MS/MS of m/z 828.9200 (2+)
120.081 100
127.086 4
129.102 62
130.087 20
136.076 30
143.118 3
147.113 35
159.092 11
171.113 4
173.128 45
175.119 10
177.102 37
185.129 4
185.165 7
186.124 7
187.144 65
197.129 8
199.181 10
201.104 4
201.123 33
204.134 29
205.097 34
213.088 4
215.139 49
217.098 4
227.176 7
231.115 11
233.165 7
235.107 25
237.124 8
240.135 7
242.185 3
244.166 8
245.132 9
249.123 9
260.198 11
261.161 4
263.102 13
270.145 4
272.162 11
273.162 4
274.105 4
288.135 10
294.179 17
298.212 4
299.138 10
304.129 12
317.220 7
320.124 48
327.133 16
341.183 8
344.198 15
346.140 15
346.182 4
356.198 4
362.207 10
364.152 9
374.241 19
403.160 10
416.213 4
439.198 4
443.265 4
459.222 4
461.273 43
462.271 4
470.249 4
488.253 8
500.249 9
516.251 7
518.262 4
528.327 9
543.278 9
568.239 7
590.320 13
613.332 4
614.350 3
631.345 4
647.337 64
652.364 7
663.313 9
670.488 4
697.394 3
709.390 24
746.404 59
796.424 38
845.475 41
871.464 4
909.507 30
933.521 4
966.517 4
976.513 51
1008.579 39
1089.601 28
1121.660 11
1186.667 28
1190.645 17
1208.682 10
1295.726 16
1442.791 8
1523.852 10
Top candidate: GFDFTLMVVGESGLGK (near certain)
Cleavages seen: 14 of 15; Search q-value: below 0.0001; From protein: Septin-7 (DPMN_193082, A0A9D3Y618); Residues: 110-125; Taxon: Dreissena polymorpha; Precursor neutral mass: 1655.825 Da
Interpreted peaks: 120.081 F immonium; 647.337 y7; 129.102 y1-H2O; 746.404 y8; 976.513 y10; 320.124 b3; 461.273 y5; 845.475 y9; 177.102 a2; 147.113 y1; 205.097 b2; 204.134 y2; 1089.601 y11; 235.107 int(FD-CO); 130.087 y1-NH3; 374.241 y4; 1190.645 y12; 346.140 int(DFT-H2O); 344.198 int(LMV); 263.102 int(FD); 590.320 y6; 231.115 int(MV); 364.152 int(DFT); 663.313 b6-H2O; 245.132 int(LM); 249.123 int(FT); 568.239 b5; 186.124 y2-H2O; 317.220 y3; 443.265 y5-H2O; 274.105 int(GES); 171.113 int(GL); 346.182 int(TLM); 143.118 int(GL-CO)
Likely interfering peptide: TLFSSIVLSGGSTLFK [z=2] - 215.139 b2; 294.179 y2; 362.207 b3; 652.364 y6; 709.390 y7; 796.424 y8; 909.507 y9; 1008.579 y10; 1121.660 y11; 1208.682 y12; 1295.726 y13; 1442.791 y14

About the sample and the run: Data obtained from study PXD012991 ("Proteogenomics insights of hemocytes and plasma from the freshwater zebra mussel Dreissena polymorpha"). Organism of origin: Dreissena polymorpha. The protein sample was treated with trypsin for digestion. The measurements were made on Q Exactive.